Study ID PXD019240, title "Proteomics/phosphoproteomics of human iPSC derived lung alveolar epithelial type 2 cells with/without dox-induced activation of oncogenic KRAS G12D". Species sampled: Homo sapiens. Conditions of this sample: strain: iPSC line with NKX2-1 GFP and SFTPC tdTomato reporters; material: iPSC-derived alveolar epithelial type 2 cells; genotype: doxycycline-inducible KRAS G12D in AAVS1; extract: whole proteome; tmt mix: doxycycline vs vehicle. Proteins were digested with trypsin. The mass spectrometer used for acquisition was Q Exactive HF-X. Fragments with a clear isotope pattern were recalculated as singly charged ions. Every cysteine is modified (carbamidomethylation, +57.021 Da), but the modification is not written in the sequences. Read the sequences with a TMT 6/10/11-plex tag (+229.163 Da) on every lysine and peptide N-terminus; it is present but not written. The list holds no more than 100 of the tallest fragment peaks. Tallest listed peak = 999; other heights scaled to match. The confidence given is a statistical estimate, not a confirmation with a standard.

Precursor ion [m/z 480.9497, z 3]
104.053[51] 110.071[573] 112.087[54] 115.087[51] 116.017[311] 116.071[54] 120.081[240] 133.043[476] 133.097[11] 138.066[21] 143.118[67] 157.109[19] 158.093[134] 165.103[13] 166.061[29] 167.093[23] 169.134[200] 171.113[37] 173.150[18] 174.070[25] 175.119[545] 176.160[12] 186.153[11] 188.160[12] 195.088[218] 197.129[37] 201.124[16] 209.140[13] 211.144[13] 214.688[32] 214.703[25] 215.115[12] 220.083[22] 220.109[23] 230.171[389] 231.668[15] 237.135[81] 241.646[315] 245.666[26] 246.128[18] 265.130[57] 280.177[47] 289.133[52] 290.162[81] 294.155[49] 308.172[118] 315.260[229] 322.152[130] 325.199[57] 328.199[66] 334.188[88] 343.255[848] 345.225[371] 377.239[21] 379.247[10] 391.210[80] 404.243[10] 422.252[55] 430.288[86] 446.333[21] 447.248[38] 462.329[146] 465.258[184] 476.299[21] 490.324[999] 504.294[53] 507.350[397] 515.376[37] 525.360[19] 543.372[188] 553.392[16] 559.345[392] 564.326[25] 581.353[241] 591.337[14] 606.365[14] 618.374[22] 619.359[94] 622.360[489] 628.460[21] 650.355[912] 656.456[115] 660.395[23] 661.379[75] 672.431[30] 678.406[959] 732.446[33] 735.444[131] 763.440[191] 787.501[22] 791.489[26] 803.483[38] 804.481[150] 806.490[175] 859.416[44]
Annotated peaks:
- y1, 175.12
- y3, 345.23
- y4²⁺, 241.65
- y5, 581.35
- y6, 678.41
- y7, 791.49
- b1, 343.26
- b2, 490.32
- b3, 650.36
- b4, 763.44
- y1-H2O, 157.11
- y1-NH3, 158.09
- y3-NH3, 328.20
- y4-NH3, 465.26
- y5-NH3, 564.33
- y6-NH3, 661.38
- a1, 315.26
- a2, 462.33
- a3, 622.36
- a4, 735.44
- int(GI-CO), 143.12
- int(HG-CO), 167.09
- int(PV-CO), 169.13
- int(GI), 171.11
- int(HG), 195.09
- int(PV), 197.13
- int(VH-CO), 209.14
- int(IP), 211.14
- int(VH), 237.14
- int(VHG), 294.16
- int(HGI), 308.17
- int(PVH), 334.19
- int(PVHG), 391.21
- int(PVHGI), 504.29
- imm(H), 110.07
- imm(R-NH3), 112.09
- imm(F), 120.08
- imm(C(cam)), 133.04
- tag ion, 230.17
Likeliest peptide: LFCIPVHGIR - 0.99
Calculated mass: 1439.8274 Da | Precursor error: -0.1 ppm | Share of listed intensity explained: 74% | Measured neutral mass: 1439.827 Da | Order not fixed by the main ion series: G8-I9